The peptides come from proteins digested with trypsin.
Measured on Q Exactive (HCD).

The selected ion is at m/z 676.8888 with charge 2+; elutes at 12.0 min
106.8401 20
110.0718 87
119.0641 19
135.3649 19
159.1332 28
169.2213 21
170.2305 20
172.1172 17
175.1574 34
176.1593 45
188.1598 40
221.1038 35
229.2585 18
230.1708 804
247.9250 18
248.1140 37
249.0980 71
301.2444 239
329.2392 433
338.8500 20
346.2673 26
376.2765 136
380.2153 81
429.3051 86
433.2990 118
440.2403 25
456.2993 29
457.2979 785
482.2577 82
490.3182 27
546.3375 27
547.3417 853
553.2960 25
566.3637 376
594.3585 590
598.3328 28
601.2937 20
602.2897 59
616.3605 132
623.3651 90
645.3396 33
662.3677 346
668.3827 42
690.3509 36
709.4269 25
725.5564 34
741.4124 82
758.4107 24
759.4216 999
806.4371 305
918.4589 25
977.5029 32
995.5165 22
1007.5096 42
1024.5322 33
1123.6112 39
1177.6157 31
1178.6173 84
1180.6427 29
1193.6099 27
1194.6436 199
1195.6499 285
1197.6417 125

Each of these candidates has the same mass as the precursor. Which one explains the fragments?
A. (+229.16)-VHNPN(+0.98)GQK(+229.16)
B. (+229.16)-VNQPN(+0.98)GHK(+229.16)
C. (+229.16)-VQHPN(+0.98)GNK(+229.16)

C = (+229.16)-VQHPN(+0.98)GNK(+229.16). Matched ions (b and y): 4 for A, 5 for B and 12 for C.

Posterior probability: 99%
Peak labels:
m/z 110.0718: immonium H
m/z 230.1708: tag ion
m/z 301.2444: a1
m/z 329.2392: b1
m/z 376.2765: y1
m/z 380.2153: y5 2+
m/z 429.3051: a2
m/z 457.2979: b2
m/z 490.3182: y2
m/z 547.3417: y3
m/z 566.3637: a3
m/z 594.3585: b3
m/z 645.3396: y4-NH3
m/z 662.3677: y4
m/z 668.3827: p-NH3 2+
m/z 759.4216: y5
m/z 806.4371: b5
m/z 977.5029: b7
m/z 1007.5096: y7-NH3
m/z 1024.5322: y7